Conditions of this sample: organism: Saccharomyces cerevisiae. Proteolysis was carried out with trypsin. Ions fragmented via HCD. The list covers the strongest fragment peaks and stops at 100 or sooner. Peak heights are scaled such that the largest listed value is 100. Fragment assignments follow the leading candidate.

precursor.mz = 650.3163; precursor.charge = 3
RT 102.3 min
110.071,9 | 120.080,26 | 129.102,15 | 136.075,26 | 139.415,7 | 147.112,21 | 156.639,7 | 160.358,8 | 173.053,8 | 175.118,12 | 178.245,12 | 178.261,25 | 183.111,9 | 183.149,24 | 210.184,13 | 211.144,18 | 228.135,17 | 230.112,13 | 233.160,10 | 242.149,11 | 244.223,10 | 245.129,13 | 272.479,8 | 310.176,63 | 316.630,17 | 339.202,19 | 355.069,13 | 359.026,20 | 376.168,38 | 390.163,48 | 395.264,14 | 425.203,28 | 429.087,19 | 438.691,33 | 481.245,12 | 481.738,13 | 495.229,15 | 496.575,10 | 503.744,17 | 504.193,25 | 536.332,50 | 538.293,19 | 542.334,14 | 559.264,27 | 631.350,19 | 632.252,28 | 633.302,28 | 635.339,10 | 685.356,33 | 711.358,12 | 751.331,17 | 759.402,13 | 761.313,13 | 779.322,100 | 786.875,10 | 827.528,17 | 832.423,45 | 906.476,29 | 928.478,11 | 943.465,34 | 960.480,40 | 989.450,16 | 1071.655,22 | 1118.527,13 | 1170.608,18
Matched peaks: 147.11 y(1) +K, 310.18 y(2) +Y, 425.20 y(3) +D, 538.29 y(4) +I, 685.36 y(5) +F, 832.42 y(6) +F, 960.48 y(7) +Q, 1170.61 y(9) +PL, 173.05 b(2) +DG, 504.19 b(5) +GHH, 632.25 b(6) +Q, 316.63 b(6)++, 779.32 b(7) +F, 390.16 b(7)++, 438.69 b(8)++ +P, 989.45 b(9) +L, 495.23 b(9)++, 559.26 b(10)++ +Q, 129.10 y(1)-H2O, 943.47 y(7)-NH3, 761.31 b(7)-H2O, 183.15 internal PL-CO, 211.14 internal PL, 242.15 internal LQ, 245.13 internal FP, 339.20 internal PLQ, 110.07 immonium H, 120.08 immonium F, 136.08 immonium Y
Peptide: DGGHHQFPLQFFIDYK (0.99)
PTMs: none | Precursor mass error: +0.1 ppm | Share of listed intensity explained: 58% | Bond coverage: 12 of 15 | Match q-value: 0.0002 | Neutral mass: 1947.927 Da | Order not shown by the fragments: D1-G2, G3-H5